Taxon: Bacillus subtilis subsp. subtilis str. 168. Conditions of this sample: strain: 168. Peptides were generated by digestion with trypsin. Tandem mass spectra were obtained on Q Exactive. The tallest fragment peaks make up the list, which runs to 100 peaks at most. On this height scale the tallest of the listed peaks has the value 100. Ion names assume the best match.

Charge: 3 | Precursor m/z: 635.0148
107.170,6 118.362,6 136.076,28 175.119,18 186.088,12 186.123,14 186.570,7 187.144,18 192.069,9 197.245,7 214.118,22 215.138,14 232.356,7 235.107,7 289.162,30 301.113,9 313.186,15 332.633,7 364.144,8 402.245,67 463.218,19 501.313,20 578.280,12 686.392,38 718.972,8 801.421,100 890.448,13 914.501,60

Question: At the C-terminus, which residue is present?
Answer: Arginine, R.

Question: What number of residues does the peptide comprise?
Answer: The peptide has 18 residues.

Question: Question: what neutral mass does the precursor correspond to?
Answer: In daltons, 1902.023, from (m/z − 1.00728) × 3.

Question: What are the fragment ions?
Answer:
ion	m/z
y1	175.119
y3	289.162
y4	402.245
y5	501.313
y7	686.392
y8	801.421
y9	914.501
b2	215.138
b5	578.280
a2	187.144
int. GQ	186.088
int. VN-CO	186.123
int. VN	214.118
int. YA	235.107
int. DGQ	301.113
int. VVN	313.186
int. YAEV	463.218
Y immonium	136.076

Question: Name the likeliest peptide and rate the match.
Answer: {"LTYAEVVNVIDGQVLGGR": "99%"}

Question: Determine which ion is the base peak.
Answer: The signal at m/z 801.421 corresponds to y8, namely the last 8 residues (DGQVLGGR), charge 1+.

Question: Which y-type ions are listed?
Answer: y1, y3, y4, y5, y7, y8 and y9.

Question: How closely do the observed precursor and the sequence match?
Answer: Error in ppm: +0.8 (calculated m/z 635.0143).

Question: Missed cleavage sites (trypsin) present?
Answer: Count: 0.